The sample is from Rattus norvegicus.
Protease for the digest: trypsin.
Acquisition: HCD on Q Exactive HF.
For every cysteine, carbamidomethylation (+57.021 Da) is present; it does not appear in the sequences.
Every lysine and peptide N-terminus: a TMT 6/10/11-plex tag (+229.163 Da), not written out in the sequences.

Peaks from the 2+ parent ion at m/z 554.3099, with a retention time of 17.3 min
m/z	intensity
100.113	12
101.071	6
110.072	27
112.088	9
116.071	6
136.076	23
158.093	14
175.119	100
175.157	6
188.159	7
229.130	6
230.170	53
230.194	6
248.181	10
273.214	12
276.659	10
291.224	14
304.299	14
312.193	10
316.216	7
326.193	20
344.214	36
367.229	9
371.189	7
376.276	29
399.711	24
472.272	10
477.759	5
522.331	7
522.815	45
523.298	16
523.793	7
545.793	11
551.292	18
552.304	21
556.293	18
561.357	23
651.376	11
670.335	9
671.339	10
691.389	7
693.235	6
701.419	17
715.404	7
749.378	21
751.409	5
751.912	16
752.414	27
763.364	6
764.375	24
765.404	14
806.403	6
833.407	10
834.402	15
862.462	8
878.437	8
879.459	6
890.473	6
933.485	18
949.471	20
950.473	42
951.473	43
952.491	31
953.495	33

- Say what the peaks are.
  101.071,imm(Q)
112.088,imm(R-NH3)
136.076,imm(Y)
158.093,y1-NH3
175.119,y1
229.130,y2-NH3
230.170,whole tag
316.216,a1
344.214,b1
472.272,b2
545.793,precursor-NH3++
749.378,b4
862.462,b5

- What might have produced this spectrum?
    NQYNLAR (95%)

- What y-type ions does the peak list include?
  y1.

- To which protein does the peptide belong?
  Ubiquitin conjugating enzyme E2 Q2 (Ube2q2, D4A1G2), residues 451 to 457 (other genes whose proteins hold it: 1).